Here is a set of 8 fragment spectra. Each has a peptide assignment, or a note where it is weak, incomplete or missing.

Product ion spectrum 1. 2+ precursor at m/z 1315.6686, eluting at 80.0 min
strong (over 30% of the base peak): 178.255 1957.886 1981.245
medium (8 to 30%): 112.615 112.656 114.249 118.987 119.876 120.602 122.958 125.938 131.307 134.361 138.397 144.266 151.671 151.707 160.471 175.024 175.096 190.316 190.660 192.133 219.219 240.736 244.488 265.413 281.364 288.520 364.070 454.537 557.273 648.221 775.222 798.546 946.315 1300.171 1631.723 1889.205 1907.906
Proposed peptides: unknown

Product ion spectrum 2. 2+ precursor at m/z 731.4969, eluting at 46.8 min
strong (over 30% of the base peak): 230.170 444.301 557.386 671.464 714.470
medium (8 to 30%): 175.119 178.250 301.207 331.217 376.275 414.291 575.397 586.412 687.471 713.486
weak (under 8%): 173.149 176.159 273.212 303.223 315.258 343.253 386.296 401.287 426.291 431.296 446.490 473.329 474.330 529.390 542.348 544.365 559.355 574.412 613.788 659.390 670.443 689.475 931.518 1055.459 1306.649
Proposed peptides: unidentified

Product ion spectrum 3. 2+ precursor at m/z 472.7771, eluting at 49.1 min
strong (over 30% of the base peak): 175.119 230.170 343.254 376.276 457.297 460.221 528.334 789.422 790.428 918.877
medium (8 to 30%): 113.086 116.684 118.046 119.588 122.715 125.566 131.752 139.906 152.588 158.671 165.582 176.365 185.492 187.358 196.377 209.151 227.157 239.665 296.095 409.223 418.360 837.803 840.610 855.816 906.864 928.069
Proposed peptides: unidentified

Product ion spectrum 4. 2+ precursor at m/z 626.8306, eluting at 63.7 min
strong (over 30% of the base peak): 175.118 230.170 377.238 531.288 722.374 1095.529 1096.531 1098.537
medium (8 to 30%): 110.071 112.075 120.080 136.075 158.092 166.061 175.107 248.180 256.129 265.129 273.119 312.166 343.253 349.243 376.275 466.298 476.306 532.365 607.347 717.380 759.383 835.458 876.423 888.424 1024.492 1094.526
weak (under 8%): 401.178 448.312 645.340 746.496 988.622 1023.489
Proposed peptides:
- (+229.16)-FVMDIQDR, probability 95%
Calculated monoisotopic mass: 1251.6484 Da; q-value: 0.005; Source protein: Inter-alpha-trypsin inhibitor heavy chain H3 (ITIH3, P56652); Organism: Bos taurus; Order taken from the database: Q6-D7
Ions assigned: 175.118 y1+, 531.288 y4+, 876.423 y7+, 377.238 b1+, 476.306 b2+, 607.347 b3+, 722.374 b4+, 835.458 b5+, 158.092 y1-NH3+, 273.119 y2-NH3+, 401.178 y3-NH3+, 349.243 a1+, 448.312 a2+, 120.080 Imm-F, 230.170 cleaved tag

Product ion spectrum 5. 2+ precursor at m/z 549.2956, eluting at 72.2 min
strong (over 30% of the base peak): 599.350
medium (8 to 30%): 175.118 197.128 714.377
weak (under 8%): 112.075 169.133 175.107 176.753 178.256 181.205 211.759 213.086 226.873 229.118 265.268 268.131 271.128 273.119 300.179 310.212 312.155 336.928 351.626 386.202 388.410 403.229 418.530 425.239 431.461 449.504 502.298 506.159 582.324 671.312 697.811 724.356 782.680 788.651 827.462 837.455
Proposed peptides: no peptide assigned

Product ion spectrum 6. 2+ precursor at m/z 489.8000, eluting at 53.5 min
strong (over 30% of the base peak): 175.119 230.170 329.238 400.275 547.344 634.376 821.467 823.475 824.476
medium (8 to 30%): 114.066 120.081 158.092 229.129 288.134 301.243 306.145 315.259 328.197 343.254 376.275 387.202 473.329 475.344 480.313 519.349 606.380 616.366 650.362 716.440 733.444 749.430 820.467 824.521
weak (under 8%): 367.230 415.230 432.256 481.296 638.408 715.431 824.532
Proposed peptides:
- (+229.16)-VAFSVAR, probability 90%
Calculated monoisotopic mass: 977.5861 Da; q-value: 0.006; Order taken from the database: none
Ions assigned: 175.119 y1+, 432.256 y4+, 650.362 y6+, 329.238 b1+, 400.275 b2+, 547.344 b3+, 634.376 b4+, 733.444 b5+, 158.092 y1-NH3+, 229.129 y2-NH3+, 328.197 y3-NH3+, 415.230 y4-NH3+, 616.366 b4-H2O+, 715.431 b5-H2O+, 301.243 a1+, 519.349 a3+, 606.380 a4+, 288.134 internal AFS-H2O, 306.145 internal AFS, 120.081 Imm-F, 230.170 cleaved tag

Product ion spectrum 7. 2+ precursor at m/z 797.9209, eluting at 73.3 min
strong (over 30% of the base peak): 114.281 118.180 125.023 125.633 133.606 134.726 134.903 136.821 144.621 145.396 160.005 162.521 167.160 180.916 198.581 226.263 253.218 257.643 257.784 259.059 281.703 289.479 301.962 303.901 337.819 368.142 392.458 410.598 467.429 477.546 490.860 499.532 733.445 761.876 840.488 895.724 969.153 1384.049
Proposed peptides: unknown

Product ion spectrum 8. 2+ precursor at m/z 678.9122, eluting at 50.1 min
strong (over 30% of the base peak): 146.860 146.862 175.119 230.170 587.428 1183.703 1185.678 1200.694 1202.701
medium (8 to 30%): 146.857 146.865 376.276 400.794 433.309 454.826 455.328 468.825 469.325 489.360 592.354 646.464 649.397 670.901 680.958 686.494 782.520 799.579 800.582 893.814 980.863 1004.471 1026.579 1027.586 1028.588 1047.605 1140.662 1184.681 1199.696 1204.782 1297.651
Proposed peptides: not identified

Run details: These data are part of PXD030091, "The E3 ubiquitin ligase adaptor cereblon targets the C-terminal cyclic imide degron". The study covers Homo sapiens and Bos taurus. Experimental condition: strain: MM.1S; material: cells. The proteins underwent trypsin digestion. Tandem mass spectra were obtained on Orbitrap Fusion Lumos by means of HCD fragmentation.